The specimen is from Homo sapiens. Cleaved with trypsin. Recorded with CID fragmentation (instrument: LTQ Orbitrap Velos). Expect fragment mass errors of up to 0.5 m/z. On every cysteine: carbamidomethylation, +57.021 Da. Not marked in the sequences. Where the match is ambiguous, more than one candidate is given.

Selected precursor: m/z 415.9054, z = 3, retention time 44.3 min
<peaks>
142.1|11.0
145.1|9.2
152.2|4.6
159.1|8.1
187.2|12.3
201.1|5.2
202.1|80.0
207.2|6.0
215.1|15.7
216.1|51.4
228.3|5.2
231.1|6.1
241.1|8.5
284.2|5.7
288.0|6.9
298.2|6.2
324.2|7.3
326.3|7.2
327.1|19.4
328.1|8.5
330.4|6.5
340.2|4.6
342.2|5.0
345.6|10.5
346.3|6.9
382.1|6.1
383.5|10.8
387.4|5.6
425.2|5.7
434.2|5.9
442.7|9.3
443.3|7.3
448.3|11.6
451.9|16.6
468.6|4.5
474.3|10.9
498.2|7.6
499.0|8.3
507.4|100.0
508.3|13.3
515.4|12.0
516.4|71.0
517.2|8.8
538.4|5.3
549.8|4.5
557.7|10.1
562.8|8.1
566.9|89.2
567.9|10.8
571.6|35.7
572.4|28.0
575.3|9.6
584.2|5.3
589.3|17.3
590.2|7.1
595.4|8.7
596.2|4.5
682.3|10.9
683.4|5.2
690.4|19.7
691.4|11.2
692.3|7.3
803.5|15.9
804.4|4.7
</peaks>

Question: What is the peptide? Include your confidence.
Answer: LTEVLTDSHVK(+4.03)
Confidence: secure, 99%

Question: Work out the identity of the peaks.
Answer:
474.3,y4
589.3,y5 +D
690.4,y6 +T
345.6,y6++
803.5,y7 +L
451.9,y8++ +V
516.4,y9++ +E
566.9,y10++ +T
215.1,b2 +LT
443.3,b4 +EV
499.0,b9++
507.4,y9-H2O++
326.3,b3-H2O
425.2,b4-H2O
187.2,a2
590.2,y5 13C
691.4,y6 13C
804.4,y7 13C

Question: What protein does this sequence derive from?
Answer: Stalled ribosome sensor GCN1 (GCN1, Q92616), residues 1543 to 1553.

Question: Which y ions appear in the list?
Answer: y4, y5, y6, y7, y8, y9 and y10.

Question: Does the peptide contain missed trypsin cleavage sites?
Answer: None were missed.

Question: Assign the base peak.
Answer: m/z 507.4 is assigned as y9-H2O++, that is, the last 9 residues (EVLTDSHVK), charge 2+ after loss of water.